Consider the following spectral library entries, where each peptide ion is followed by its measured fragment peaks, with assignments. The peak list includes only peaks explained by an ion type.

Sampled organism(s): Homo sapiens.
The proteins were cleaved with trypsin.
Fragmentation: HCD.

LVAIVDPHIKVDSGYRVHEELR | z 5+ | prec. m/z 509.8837
(102.055,11) E immonium
(110.072,61) H immonium
(136.076,23) Y immonium
(143.118,14) internal VA-CO
(157.134,100) internal AI-CO
(171.113,6) internal VA
(175.119,41) y1
(185.128,24) internal AI
(185.165,90) a2
(207.124,8) internal PH-CO
(213.160,34) b2
(223.156,14) internal HI-CO
(235.119,71) internal PH
(251.150,13) internal HI
(284.196,14) b3
(288.203,36) y2
(348.202,9) internal PHI
(579.797,6) y9²⁺
(613.325,28) y15³⁺
(623.320,55) y10²⁺
(645.676,53) y16³⁺
(680.834,10) y11²⁺
(690.388,7) internal PHIKVD
(717.040,6) y18³⁺
(730.368,26) y12²⁺
(785.902,7) y13-NH3²⁺
(794.414,50) y13²⁺
(850.955,42) y14²⁺
(851.458,50) y14²⁺+i
(919.478,8) y15²⁺
Assignment confidence: 99%

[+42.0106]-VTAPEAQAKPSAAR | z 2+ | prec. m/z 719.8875
(101.071,8) Q immonium
(114.091,10) a1
(141.102,2) internal AP-CO
(142.086,10) b1
(145.097,9) internal TA-CO
(155.081,10) internal TA-H2O
(169.097,6) internal AP
(173.092,8) internal TA
(175.119,19) y1
(185.092,2) internal PS
(199.108,16) internal PE-CO
(200.139,5) internal AK
(215.139,9) a2
(225.123,85) b2-H2O
(227.102,22) internal PE
(243.134,61) b2
(280.129,4) internal APE-H2O
(296.160,44) b3-H2O
(298.139,22) internal APE
(314.171,16) b3
(369.178,6) internal APEA
(426.198,15) internal PEAQ
(450.255,14) y9²⁺
(497.236,11) internal PEAQA
(501.277,50) y5
(505.772,3) y10-H2O²⁺
(563.303,66) y11²⁺
(598.822,15) y12²⁺
(625.326,5) internal PEAQAK
(629.372,18) y6
(649.346,7) y13²⁺
(700.408,26) y7
(828.468,20) y8
(899.504,25) y9
(1028.546,13) y10
(1108.567,6) y11-NH3
(1125.599,100) y11
(1196.640,7) y12
Assignment confidence: 99%